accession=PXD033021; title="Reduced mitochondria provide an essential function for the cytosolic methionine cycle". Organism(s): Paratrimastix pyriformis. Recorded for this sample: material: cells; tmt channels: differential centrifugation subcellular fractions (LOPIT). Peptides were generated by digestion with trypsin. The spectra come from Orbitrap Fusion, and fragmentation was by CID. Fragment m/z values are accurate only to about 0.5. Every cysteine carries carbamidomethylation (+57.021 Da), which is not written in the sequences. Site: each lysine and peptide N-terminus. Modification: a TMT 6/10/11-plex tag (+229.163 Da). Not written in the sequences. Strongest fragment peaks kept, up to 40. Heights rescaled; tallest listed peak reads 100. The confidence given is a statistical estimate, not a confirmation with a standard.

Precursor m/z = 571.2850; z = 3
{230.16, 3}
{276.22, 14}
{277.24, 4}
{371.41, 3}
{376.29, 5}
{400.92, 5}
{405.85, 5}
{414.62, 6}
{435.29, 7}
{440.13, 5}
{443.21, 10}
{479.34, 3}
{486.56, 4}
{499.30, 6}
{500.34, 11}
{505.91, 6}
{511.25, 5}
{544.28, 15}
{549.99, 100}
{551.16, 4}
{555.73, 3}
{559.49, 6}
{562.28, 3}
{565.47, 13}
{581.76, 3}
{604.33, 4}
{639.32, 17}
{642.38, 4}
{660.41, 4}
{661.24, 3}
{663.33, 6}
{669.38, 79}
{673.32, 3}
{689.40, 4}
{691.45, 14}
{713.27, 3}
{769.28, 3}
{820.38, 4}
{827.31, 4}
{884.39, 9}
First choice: LNFSHGNYDLM[+15.9949]R
Conf.: very high, 99%
Precursor error: -1.1 ppm
Annotation:
435.29 y3
500.34 b7^2+
511.25 y8^2+
549.99 y4
551.16 y4 isotope
565.47 parent-H2O^3+
581.76 b8^2+
604.33 b3
639.32 b9^2+
673.32 b4-H2O
691.45 b4
713.27 y5
827.31 y6
884.39 y7